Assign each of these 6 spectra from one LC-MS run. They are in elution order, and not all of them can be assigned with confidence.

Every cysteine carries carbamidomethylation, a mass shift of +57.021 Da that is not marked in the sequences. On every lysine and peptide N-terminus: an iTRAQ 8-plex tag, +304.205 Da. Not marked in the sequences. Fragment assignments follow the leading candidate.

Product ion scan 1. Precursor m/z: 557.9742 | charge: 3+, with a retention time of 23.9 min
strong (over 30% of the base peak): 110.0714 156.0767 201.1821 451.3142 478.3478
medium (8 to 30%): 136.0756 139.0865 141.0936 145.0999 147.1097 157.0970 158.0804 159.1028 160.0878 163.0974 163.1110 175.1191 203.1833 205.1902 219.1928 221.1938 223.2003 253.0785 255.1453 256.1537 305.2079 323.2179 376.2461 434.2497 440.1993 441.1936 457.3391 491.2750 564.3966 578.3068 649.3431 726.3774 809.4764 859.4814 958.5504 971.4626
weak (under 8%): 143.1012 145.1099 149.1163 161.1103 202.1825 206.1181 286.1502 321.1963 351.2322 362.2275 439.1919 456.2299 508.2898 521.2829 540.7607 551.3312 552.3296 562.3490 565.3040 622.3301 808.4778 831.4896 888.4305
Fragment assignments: 110.0714: immonium H | 136.0756: immonium Y | 305.2079: cleaved tag | 351.2322: y3^2 | 434.2497: b1 | 451.3142: y1 | 521.2829: b2 | 564.3966: y2 | 622.3301: b3 | 971.4626: b6
Proposed peptides:
  ESTYEGHLK (75%)

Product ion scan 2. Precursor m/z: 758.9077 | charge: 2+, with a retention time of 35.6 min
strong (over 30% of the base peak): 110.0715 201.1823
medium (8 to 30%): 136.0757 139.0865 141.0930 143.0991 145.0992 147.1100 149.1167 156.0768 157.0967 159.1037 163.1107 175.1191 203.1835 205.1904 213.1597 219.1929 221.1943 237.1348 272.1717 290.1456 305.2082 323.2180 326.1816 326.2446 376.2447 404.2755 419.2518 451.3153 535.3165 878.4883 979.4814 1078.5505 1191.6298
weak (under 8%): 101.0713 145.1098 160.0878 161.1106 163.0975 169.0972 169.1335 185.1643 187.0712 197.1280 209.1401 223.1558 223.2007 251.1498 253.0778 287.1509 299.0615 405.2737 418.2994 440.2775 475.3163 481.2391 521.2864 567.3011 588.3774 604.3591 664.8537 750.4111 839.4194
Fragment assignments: 110.0715: immonium H | 326.1816: y3 | 376.2447: b1 | 475.3163: b2 | 604.3591: b3 | 664.8537: b10^2 | 979.4814: b7 | 1078.5505: b8 | 1191.6298: b9
Proposed peptides:
  AVEGCTGVLHVA (80%)

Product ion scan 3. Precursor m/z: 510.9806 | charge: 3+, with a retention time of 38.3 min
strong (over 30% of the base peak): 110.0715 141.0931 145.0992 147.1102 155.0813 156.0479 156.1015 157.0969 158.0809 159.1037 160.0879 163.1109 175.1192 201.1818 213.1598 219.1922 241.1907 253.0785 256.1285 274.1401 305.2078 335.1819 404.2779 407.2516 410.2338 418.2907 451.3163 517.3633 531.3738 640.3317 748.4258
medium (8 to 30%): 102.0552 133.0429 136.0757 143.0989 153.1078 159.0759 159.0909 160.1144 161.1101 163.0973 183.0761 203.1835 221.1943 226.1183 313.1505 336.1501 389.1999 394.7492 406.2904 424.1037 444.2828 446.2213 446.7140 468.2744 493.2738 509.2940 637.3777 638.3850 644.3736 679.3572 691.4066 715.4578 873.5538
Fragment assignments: nothing assigned
Proposed peptides: unknown

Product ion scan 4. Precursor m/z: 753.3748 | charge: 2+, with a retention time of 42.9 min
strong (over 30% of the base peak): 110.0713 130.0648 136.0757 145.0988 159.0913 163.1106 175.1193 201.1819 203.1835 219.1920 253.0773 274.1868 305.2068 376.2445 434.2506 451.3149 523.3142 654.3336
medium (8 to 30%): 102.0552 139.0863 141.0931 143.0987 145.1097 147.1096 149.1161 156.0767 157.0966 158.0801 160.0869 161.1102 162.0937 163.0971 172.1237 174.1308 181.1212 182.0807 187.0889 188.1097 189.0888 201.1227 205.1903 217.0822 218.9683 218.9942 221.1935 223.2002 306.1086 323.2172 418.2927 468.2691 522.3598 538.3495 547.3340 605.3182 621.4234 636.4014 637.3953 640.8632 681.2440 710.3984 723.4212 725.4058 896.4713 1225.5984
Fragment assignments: 136.0757: immonium Y | 182.0807: y1 | 376.2445: b1 | 523.3142: b2 | 636.4014: b3 | 723.4212: b4 | 1225.5984: b10
Proposed peptides:
  AFISGGGDTDVY (55%)

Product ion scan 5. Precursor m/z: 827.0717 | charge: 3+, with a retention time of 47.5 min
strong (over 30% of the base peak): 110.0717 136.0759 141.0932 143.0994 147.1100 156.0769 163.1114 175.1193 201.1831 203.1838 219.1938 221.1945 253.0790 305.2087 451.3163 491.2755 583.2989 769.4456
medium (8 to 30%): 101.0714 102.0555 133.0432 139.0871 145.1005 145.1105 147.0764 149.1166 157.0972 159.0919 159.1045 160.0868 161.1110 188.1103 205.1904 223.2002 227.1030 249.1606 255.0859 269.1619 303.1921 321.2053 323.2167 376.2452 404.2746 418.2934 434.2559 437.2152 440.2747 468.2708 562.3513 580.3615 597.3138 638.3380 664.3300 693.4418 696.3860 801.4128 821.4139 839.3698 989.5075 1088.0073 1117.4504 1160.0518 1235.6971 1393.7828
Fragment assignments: 102.0555: immonium E | 136.0759: immonium Y | 175.1193: y1 | 376.2452: b1 | 437.2152: y3 | 491.2755: b2 | 638.3380: b3 | 801.4128: b4 | 821.4139: precursor-NH3^3 | 839.3698: y7 | 1117.4504: y9
Proposed peptides:
  ADFYKEYDAMAEFDR (99%)
Modified residues: only the fixed ones | Protein: Mitochondrial cytochrome c oxidase subunit VIc (A0A0A0RAJ5) | Location: 47-61

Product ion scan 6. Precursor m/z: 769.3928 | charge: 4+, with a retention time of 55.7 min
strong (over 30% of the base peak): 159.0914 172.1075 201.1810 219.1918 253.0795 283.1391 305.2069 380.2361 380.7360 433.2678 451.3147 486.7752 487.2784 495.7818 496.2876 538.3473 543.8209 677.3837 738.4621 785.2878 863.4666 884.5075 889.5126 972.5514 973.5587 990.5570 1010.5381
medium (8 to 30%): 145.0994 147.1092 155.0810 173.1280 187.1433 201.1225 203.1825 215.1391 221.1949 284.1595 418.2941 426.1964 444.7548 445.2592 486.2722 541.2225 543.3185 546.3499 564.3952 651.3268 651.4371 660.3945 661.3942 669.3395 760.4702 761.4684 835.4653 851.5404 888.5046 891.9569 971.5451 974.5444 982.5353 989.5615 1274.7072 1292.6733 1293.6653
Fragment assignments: 159.0914: immonium W | 283.1391: int PGQ | 426.1964: int PN(deam)GGV | 433.2678: b2 | 451.3147: y1 | 538.3473: y2 | 541.2225: int PN(deam)GGVD | 651.4371: y3 | 677.3837: b4 | 738.4621: y4 | 851.5404: y5 | 863.4666: b5 | 891.9569: y14^2 | 982.5353: a6 | 1010.5381: b6 | 1292.6733: b9
Proposed peptides:
  GAPFWFPGQPN(deam)GGVDEN(deam)FLSLSK (60%)
  GAPFWFPGQPN(deam)GGVDENFLSLSK at M+1 (10%)

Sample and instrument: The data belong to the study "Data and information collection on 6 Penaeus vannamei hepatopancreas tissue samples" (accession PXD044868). Organism: Penaeus vannamei. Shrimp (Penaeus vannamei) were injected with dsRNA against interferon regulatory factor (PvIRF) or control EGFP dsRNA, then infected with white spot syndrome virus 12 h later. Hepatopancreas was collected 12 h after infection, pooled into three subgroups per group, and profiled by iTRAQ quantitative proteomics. Conditions of this sample: material: hepatopancreas; treatment: white spot syndrome virus infection; time: 12 h post infection. Digestion of the proteins employed trypsin. Instrument for these spectra: Q Exactive HF.